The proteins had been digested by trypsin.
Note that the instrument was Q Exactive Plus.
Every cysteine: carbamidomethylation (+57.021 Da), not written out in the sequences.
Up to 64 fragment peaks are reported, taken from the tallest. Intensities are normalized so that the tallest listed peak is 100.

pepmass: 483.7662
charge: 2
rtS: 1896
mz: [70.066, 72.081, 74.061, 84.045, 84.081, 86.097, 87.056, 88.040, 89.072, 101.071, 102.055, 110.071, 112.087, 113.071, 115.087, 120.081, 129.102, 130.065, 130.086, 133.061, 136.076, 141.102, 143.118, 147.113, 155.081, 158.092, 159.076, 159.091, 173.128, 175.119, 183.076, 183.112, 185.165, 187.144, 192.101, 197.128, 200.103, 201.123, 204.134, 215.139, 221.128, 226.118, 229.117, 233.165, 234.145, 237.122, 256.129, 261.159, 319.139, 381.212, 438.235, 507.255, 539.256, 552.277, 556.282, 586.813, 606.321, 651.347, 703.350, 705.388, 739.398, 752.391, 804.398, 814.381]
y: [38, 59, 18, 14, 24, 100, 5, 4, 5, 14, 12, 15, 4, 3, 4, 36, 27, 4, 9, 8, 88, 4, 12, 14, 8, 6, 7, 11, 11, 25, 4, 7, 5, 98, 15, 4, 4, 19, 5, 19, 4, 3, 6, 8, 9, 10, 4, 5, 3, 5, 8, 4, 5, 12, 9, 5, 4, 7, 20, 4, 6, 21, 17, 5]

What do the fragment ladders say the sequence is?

With m/z 483.7662 and charge 2+, the precursor has a neutral mass of 965.518 Da.

Start at 19.018 (water plus a proton) and follow the y series from the C-terminus:
y1 147.113: +128.095 = K
y2 234.145: +87.032 = S
y3 381.212: +147.067 = F
y4 438.235: +57.023 = G
y5 552.277: +114.042 = N
y6 651.347: +99.070 = V
y7 752.391: +101.044 = T
What remains between the final y ion and the whole peptide (MH+)? 214.13 = a gap that fits L/I + T (order open)

These steps get as far as {214.13}TVNGFSK, leaving the gaps open.

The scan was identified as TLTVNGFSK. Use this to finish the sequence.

The gap of 214.13 is TL, calculated 214.132.
The whole peptide comes to 965.518 Da, against 965.518 measured.

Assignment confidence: 99%
Explained peaks: imm V at 72.081, a(1) at 74.061, imm K-NH3 at 84.081, imm L/I at 86.097, imm N at 87.056, imm F at 120.081, y(1)-H2O at 129.102, y(1)-NH3 at 130.086, y(1) at 147.113, internal TV-CO at 173.128, internal TV-H2O at 183.112, a(2) at 187.144, b(2)-H2O at 197.128, internal TV at 201.123, b(2) at 215.139, y(2) at 234.145, internal NGF at 319.139, y(3) at 381.212, y(4) at 438.235, y(5) at 552.277, y(6) at 651.347, y(7) at 752.391